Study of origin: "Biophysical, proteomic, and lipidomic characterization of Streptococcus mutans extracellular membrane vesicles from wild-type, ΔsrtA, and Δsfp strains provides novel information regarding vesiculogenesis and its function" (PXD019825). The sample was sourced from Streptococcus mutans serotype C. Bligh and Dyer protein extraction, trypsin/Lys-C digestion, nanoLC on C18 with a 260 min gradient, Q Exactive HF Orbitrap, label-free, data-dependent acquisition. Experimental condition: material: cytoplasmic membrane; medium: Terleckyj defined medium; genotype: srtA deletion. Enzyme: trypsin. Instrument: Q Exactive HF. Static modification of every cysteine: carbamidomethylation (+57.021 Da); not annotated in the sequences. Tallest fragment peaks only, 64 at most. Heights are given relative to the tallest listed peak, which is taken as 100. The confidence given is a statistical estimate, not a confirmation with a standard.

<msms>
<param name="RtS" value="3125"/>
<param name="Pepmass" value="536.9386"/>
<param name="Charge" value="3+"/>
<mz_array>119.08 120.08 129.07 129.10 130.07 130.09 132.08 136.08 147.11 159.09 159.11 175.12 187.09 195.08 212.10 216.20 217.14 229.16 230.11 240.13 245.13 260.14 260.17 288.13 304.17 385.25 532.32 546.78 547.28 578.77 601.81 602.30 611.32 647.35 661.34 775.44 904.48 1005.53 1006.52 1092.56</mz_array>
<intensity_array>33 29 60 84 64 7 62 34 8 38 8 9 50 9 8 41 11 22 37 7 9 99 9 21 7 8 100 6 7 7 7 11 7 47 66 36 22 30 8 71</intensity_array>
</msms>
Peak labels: 532.32 (y4); 260.14 (a2); 1092.56 (y9); 661.34 (y11 2+); 647.35 (y5); 159.09 (immonium W); 230.11 (internal TQ); 775.44 (y6); 1005.53 (y8); 120.08 (immonium F); 229.16 (y2); 904.48 (y7); 288.13 (b2); 602.30 (y10-NH3 2+); 212.10 (internal TQ-H2O); 385.25 (y3); 547.28 (y9 2+ M+1); 601.81 (y10-H2O 2+); 304.17 (internal FR); 546.78 (y9 2+)
Sequence: TWTQSTEKDFRPL
Conf.: near certain
Lower-ranked matches: none in contention
Molecular formula: C72H109N19O23 | Mass error: -0.2 ppm | Share of listed intensity explained: 56% | Cleavages seen: 9 of 12 | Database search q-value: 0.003 | Neutral mass: 1607.794 Da | Order not fixed by the main ion series: T1-W2, T3-Q4, P12-L13